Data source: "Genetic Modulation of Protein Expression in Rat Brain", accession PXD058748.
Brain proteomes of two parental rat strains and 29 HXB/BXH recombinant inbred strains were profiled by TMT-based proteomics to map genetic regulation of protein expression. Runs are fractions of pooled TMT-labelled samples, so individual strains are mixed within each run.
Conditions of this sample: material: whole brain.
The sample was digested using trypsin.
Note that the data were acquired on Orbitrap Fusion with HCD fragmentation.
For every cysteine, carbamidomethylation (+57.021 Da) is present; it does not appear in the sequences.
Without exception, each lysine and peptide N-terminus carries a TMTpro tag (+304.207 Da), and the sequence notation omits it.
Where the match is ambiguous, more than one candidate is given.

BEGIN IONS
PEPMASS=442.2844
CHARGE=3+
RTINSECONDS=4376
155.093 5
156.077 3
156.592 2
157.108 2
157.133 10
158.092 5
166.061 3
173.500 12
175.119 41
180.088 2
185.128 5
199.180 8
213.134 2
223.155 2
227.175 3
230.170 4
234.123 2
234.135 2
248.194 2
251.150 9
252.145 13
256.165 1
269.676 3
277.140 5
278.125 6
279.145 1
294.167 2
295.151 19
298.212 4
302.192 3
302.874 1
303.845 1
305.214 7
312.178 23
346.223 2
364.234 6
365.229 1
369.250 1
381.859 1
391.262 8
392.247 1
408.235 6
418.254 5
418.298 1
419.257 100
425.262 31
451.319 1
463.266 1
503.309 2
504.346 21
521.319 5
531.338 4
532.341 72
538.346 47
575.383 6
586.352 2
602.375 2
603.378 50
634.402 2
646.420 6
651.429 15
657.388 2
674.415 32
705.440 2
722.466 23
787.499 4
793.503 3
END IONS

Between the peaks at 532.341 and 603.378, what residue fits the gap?
That is a gap of 71.037, so it matches alanine (A) (residue mass 71.037).

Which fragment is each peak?
y1 = 451.319 | y2 = 538.346 | y2++ = 269.676 | y3 = 651.429 | y4 = 722.466 | y5 = 793.503 | b2 = 532.341 | b3 = 603.378 | b4 = 674.415 | b5 = 787.499 | y2-NH3 = 521.319 | y3-NH3 = 634.402 | y4-NH3 = 705.440 | b3-NH3 = 586.352 | b4-NH3 = 657.388 | a2 = 504.346 | a3 = 575.383 | a4 = 646.420 | int(AL-CO) = 157.133 | int(AL) = 185.128 | int(AAL) = 256.165 | intact tag = 305.214

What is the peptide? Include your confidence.
QVAALSK (highly likely)

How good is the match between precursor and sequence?
Against the calculated m/z of 442.2863, the error is -4.3 ppm.

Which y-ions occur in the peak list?
y1, y2, y3, y4 and y5.